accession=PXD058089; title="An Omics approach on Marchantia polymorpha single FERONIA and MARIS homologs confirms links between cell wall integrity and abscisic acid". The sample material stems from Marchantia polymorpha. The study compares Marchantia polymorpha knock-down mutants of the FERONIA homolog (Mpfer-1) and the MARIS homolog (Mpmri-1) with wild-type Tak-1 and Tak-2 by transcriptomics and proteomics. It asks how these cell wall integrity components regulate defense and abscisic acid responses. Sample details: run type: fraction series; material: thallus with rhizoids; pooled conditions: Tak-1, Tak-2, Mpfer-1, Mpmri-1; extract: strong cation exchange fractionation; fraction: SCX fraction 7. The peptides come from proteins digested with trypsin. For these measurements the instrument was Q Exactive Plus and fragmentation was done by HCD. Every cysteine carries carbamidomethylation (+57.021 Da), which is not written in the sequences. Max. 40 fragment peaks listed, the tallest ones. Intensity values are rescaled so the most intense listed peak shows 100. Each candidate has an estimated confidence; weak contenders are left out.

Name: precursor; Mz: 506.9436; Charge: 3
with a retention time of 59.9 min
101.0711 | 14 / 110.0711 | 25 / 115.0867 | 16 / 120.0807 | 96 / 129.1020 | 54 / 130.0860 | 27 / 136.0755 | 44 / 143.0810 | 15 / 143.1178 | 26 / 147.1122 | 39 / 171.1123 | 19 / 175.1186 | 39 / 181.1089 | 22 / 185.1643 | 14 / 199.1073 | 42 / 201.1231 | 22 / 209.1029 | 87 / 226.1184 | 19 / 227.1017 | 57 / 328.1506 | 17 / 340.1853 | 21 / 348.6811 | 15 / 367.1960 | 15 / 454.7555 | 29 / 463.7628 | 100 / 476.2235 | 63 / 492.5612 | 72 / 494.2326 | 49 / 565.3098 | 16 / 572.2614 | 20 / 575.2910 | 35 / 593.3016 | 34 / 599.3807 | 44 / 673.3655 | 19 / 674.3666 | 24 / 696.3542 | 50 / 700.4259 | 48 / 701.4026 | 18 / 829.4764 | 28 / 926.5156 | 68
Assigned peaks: 147.11 (y1 +K) | 599.38 (y5) | 700.43 (y6 +T) | 829.48 (y7 +E) | 926.52 (y8 +P) | 463.76 (y8^2) | 209.10 (b2 +HA) | 494.23 (b5 +PTS) | 593.30 (b6 +V) | 129.10 (y1-H2O) | 130.09 (y1-NH3) | 454.76 (y8-H2O^2) | 476.22 (b5-H2O) | 575.29 (b6-H2O) | 181.11 (a2) | 565.31 (a6) | 171.11 (PT-CO internal) | 199.11 (PT internal) | 227.10 (PE internal) | 328.15 (PET internal) | 340.19 (PEL internal) | 110.07 (H immonium)
ID: HAPTSVPETPELLK
Match confidence: confident
Mods: none; Molecular formula: C68H111N17O22; Precursor mass error: +0.0 ppm; Intensity explained: 63%; Cleavages seen: 7 of 13; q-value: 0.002; Precursor neutral mass: 1517.809 Da